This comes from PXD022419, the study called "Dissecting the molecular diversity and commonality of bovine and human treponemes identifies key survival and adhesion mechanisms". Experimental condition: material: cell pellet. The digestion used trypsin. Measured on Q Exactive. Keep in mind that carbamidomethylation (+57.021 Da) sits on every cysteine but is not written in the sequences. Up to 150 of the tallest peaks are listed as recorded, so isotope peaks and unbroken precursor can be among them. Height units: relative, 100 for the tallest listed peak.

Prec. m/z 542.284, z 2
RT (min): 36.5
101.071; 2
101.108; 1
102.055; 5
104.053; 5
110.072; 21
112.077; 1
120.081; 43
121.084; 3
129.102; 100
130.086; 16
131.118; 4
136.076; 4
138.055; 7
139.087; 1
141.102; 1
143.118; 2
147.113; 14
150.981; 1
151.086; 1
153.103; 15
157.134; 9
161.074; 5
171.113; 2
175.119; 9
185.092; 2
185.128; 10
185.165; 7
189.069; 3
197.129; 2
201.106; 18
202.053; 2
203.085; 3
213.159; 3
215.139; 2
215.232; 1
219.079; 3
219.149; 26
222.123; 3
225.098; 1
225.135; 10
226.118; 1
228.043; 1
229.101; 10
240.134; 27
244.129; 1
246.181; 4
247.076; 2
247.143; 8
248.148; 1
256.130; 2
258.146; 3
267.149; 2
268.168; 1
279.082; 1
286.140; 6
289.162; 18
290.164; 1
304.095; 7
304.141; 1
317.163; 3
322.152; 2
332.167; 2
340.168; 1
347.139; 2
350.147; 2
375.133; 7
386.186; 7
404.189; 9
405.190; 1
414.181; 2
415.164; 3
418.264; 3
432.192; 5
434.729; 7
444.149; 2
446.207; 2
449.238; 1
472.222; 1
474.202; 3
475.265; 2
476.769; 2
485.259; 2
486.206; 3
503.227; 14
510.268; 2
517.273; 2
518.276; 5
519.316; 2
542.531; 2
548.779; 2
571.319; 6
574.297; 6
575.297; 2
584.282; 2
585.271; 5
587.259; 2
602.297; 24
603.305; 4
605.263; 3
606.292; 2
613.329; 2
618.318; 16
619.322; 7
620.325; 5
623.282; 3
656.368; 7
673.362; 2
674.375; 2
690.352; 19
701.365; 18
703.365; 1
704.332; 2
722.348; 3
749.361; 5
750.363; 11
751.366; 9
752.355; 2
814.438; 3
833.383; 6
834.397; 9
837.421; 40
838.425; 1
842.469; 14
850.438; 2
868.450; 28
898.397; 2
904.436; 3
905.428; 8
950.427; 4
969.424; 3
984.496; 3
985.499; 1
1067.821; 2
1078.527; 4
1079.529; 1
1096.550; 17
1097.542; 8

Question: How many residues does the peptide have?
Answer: Residue count: 9.

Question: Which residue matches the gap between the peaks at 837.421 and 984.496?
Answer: The gap amounts to 147.075; the matching residue is phenylalanine (F) at residue mass 147.068.

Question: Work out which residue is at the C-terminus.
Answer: Arginine (R)

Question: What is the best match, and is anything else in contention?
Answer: VFFSQTAQR
Posterior probability: 95%
Runners-up: none close

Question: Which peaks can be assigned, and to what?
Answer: y_1 = 175.119 | y_4 = 475.265 | y_6 = 690.352 | y_7 = 837.421 | y_8 = 984.496 | b_2 = 247.143 | a_2 = 219.149 | imm Q = 101.071 | imm F = 120.081 | imm F M+1 = 121.084 | b_2 M+1 = 248.148 | y_7 M+1 = 838.425 | y_8 M+1 = 985.499
Likely co-fragmented peptide: KGMDAVVIEKPMPDHTTAVK [z=4] - y_1 = 147.113 | y_2 = 246.181 | b_3 = 317.163 | y_4 = 418.264 | b_4 = 432.192 | b_5 = 503.227 | y_5 = 519.316 | b_6 = 602.297 | y_6 = 656.368 | b_7 = 701.365 | y_8 = 868.450 | y_10 = 1096.550